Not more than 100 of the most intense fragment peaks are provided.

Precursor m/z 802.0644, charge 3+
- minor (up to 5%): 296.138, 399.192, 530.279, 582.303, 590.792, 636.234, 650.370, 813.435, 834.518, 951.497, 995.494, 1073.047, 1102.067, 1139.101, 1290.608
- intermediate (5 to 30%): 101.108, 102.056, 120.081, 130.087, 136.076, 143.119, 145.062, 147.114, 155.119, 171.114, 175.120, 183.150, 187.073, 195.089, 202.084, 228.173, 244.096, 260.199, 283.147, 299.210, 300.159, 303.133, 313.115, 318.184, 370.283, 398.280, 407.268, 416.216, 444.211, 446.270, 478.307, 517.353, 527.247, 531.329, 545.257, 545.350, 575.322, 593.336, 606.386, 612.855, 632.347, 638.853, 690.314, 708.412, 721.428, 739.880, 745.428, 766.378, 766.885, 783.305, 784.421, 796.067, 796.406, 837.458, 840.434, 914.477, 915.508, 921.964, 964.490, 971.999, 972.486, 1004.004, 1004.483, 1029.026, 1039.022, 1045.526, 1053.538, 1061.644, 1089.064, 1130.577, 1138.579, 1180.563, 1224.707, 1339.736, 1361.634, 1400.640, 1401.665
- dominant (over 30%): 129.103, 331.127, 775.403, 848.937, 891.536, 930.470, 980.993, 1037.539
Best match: SGGELTYFASDIAYHADKFRR
Conf.: almost certain
Modifications: none
Calculated mass: 2403.1608 Da
Precursor error: +4.4 ppm
Cleavages seen: 11 of 20
Precursor neutral mass: 2403.171 Da
Order not fixed by the main ion series: S1-G2, S10-D11, I12-D17, K18-R20
Identified fragments: imm K = 101.11; imm E = 102.06; imm F = 120.08; imm Y = 136.08; b2 = 145.06; y1 = 175.12; GE internal = 187.07; b3 = 202.08; GGE internal = 244.10; GEL internal = 300.16; a4 = 303.13; b4-H2O = 313.12; b4 = 331.13; a5 = 416.22; b5 = 444.21; b6-H2O = 527.25; b6 = 545.26; y4 = 606.39; y10++ = 638.85; b7-H2O = 690.31; y12++ = 739.88; y13-NH3++ = 766.89; y13++ = 775.40; parent-H2O+++ = 796.07; parent-H2O+++ isotope = 796.41; y14++ = 848.94; y15-NH3++ = 921.96; y15++ = 930.47; y16-NH3++ = 972.49; y16++ = 980.99; y17-NH3++ = 1029.03; y17++ = 1037.54; y18++ = 1102.07; y19++ = 1130.58
Probable co-eluting peptide: KVAVFYENNDYGIGLKDAFIK [z=3] - y1 = 147.11; b2 = 228.17; y2 = 260.20; b3 = 299.21; b4 = 398.28; y3 = 407.27; y4 = 478.31; b5 = 545.35; y5 = 593.34; b6 = 708.41; y6 = 721.43; y7 = 834.52; b7 = 837.46; y8 = 891.54; b8 = 951.50; y10 = 1061.64; y11 = 1224.71; y12 = 1339.74

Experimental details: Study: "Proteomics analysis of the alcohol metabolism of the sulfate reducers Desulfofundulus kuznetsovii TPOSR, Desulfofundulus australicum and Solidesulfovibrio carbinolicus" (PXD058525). Conditions of this sample: material: cells; genotype: wild type; treatment: electron donor: ethanol; dose: 20 mM; medium: sulfate basal medium with cobalt and vitamin B12; time: mid-exponential phase. Protein digestion was performed with trypsin. Instrument: Orbitrap Exploris 480 (fragmentation by HCD).